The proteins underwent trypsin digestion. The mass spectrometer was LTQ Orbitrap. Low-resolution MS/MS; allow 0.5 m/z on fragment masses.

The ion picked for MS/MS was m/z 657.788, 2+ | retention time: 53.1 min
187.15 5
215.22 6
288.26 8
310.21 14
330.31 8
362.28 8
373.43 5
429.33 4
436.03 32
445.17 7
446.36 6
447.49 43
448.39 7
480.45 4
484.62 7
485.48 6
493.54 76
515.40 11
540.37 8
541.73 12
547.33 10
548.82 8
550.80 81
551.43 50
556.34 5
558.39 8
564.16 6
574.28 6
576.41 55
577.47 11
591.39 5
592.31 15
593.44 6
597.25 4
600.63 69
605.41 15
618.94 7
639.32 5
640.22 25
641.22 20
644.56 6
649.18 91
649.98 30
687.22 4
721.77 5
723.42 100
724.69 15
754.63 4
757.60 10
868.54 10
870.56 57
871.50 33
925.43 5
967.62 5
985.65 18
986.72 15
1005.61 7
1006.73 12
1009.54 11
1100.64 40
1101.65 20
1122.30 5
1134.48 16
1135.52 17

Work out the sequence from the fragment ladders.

The precursor at m/z 657.788, charge 2+, has a neutral mass of 1313.561 Da.

Stepping through the y ions from the C-terminus, beginning from water plus a proton (19.018):
y2 310.21: +291.19 = a gap, perhaps C(+57.02) + M, or K/Q + Y
y3 447.49: +137.28 = H
y4 576.41: +128.92 = E
y5 723.42: +147.01 = F
y6 870.56: +147.14 = F
y7 985.65: +115.09 = D
y8 1100.64: +114.99 = D
Last y ion to MH+: 213.93 = a gap, perhaps D + V, or L/I + T

b series (read from the N-terminus; start 1.007, a proton):
b2 215.22: +214.21 = a gap, perhaps D + V, or L/I + T
b3 330.31: +115.09 = D
b4 445.17: +114.86 = D
b5 592.31: +147.14 = F
b7 868.54: +276.23 = a gap, perhaps E + F, or E + M(+15.99), or L/I + Y
b8 1005.61: +137.07 = H
b9 1134.48: +128.87 = E
Delta (MH+ - H2O - last b): 162.08 = an open gap

Combined: [214.21 Da]DDFFEHE[162.08 Da]. These steps give only the mass of each gap.

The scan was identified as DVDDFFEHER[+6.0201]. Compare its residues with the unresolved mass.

214.21 = DV (calculated 214.095)
162.08 = R[+6.0201] (calculated 162.121)
Its calculated mass is 1313.562 Da, and the precursor gives 1313.561.

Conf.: secure
Annotation: 310.21 = y2 +ER[+6.0201]; 447.49 = y3 +H; 576.41 = y4 +E; 723.42 = y5 +F; 362.28 = y5++; 870.56 = y6 +F; 436.03 = y6++; 985.65 = y7 +D; 493.54 = y7++; 1100.64 = y8 +D; 550.80 = y8++; 600.63 = y9++ +V; 215.22 = b2 +DV; 330.31 = b3 +D; 445.17 = b4 +D; 592.31 = b5 +F; 868.54 = b7 +FE; 1005.61 = b8 +H; 1134.48 = b9 +E; 429.33 = y3-H2O; 558.39 = y4-H2O; 967.62 = y7-H2O; 591.39 = y9-H2O++; 574.28 = b5-H2O; 187.15 = a2; 649.18 = parent-H2O++; 448.39 = y3 iso1; 577.47 = y4 iso1; 593.44 = b5 iso1; 871.50 = y6 iso1; 1101.65 = y8 iso1